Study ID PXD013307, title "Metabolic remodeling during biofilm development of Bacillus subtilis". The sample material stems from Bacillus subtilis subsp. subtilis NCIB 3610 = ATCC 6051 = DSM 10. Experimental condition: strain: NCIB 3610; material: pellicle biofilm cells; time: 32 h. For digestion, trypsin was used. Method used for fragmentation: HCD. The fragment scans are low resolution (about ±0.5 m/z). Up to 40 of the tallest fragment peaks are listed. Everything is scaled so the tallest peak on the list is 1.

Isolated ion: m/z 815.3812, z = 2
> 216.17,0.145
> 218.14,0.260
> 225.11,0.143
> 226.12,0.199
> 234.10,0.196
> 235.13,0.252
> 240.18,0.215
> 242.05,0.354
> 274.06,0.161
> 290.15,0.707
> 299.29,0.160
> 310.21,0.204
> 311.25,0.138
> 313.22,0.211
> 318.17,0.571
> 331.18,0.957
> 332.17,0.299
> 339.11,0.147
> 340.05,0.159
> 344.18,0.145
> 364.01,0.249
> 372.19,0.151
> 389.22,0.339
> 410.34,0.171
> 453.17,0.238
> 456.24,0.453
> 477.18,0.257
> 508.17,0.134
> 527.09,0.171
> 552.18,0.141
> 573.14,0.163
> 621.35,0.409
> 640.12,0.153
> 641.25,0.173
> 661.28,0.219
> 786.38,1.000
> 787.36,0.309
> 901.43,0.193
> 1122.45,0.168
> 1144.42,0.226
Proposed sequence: WMAPGWDPHELYK (confident)
Mods: none
Elemental formula: C78H104N18O19S
Bond coverage: 7 of 12
From protein: Probable xanthine dehydrogenase subunit C (pucC, O32145)
Protein positions: 228-240
Observed mass: 1628.748 Da
Fragment annotation: 290.15 -> a2 | 310.21 -> y2 | 318.17 -> b2 | 372.19 -> b3-NH3 | 389.22 -> b3 | 552.18 -> y4 | 621.35 -> y10++ | 786.38 -> y6 | 787.36 -> y6 M+1 | 901.43 -> y7 | 1144.42 -> y9